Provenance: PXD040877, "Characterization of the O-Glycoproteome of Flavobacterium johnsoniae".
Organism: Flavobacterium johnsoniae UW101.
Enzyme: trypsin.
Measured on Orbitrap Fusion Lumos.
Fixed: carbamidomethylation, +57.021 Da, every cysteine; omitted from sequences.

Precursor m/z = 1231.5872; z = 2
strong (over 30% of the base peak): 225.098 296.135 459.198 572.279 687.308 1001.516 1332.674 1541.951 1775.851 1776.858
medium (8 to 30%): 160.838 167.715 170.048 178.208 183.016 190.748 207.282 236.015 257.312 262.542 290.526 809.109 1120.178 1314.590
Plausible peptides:
#1 SHAYLDPNTMMVTPSAASAGWVR	highly likely
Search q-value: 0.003; Protein: Chitinase ChiA (chiA, A5FB63); Protein positions: 373-395; Species: Flavobacterium johnsoniae; Neutral mass: 2461.160 Da; Peptide ends: one end was not made by the enzyme
Annotated peaks:
| m/z | ion |
|---|---|
| 225.098 | b(2) |
| 296.135 | b(3) |
| 459.198 | b(4) |
| 572.279 | b(5) |
| 687.308 | b(6) |
| 1001.516 | y(10) |
| 1332.674 | y(13) |
| 1775.851 | y(17) |
| 1776.858 | y(17) isotope |